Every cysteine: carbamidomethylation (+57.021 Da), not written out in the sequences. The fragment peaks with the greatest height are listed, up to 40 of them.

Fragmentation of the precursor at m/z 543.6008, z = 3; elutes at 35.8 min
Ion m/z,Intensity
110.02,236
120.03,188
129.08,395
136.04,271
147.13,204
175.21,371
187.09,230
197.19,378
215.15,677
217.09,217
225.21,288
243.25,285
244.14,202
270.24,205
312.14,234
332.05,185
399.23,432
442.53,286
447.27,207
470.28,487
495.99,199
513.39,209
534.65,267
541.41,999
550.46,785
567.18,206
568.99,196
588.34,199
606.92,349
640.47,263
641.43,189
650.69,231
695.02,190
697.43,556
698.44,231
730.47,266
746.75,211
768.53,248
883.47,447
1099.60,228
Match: ELSSLSEDAGVAASHR
Conf.: 99%
Mods: none | Error: +0.2 ppm | Bonds covered: 11 of 15 | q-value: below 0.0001 | Organism: Toxoplasma gondii | Neutral mass: 1627.781 Da | Order taken from the database: E1-L2, S6-E7, S14-H15
Marked peaks: 110.02 -> H immonium, 175.21 -> y1, 215.15 -> a2, 225.21 -> b2-H2O, 243.25 -> b2, 312.14 -> y2 or b3-H2O, 399.23 -> y3, 442.53 -> y9^2, 470.28 -> y4, 541.41 -> y5, 550.46 -> y11^2, 606.92 -> y12^2, 640.47 -> y6, 650.69 -> y13^2 or b14-H2O^2, 697.43 -> y7, 698.44 -> y7 M+1, 768.53 -> y8, 883.47 -> y9, 1099.60 -> y11

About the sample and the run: The specimen is from Toxoplasma gondii. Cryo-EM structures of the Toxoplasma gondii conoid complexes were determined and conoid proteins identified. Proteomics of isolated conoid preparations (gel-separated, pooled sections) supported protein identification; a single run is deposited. The digest was prepared with trypsin. Recorded on Orbitrap Eclipse. Fragments were measured at unit resolution, so match them within 0.5 m/z.